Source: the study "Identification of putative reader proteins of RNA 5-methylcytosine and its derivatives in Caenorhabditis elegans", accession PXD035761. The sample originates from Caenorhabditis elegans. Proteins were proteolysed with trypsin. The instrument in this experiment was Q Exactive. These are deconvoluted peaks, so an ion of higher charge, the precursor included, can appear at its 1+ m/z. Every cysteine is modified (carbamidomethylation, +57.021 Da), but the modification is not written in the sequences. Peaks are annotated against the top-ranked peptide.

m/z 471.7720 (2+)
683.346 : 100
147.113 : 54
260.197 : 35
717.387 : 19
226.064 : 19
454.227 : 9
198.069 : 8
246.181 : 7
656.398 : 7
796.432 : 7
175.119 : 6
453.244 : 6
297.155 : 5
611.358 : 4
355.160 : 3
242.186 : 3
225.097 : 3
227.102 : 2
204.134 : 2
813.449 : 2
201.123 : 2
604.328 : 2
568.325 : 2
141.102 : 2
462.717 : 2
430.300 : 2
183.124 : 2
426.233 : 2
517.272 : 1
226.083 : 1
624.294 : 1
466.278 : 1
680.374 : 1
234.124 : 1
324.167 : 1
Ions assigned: 147.113 -> y1 +K; 260.197 -> y2 +I; 183.124 -> b1 +[Delta:H(2)C(2)]-R; 568.325 -> b5; 683.346 -> b6 +D; 796.432 -> b7 +I; 242.186 -> y2-H2O
Shortlist:
1. [Delta:H(2)C(2)]-RLANSDIK (confidence 85%)
Modified residues: an acetaldehyde adduct on the N-terminus
Matched intensity: 63%
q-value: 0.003
Protein: Serine/threonine-protein phosphatase Pgam5, mitochondrial (pgam-5, Q09422)
Stretches of unproven order: L2-S5